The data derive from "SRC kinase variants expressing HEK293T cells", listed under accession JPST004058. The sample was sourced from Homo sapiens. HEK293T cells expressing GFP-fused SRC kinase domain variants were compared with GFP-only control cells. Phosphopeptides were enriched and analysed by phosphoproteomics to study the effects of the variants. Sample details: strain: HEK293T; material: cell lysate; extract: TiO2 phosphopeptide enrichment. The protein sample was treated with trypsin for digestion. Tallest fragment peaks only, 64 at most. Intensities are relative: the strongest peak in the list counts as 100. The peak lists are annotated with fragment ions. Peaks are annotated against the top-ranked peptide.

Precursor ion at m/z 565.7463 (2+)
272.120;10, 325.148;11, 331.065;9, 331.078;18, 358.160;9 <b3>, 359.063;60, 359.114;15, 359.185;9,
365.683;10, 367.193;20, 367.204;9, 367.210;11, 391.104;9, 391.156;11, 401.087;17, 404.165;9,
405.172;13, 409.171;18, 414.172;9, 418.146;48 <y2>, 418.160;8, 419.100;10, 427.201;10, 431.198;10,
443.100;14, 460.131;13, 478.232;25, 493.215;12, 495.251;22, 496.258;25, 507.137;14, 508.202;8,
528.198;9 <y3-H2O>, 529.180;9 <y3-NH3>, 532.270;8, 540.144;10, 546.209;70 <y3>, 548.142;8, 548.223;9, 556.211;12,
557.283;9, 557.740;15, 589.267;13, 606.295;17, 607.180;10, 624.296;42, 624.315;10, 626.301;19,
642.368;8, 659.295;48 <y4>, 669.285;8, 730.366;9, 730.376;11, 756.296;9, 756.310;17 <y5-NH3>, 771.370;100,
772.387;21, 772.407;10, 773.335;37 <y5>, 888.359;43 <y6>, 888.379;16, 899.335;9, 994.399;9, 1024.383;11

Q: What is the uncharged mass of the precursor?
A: By the relation M = (m/z − 1.00728) × 2, M is 1129.478 Da.

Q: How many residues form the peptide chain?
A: The peptide is 8 residues long.

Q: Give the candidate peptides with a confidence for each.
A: ELDNLQY(+79.97)R, 0.99

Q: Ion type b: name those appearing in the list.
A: b3.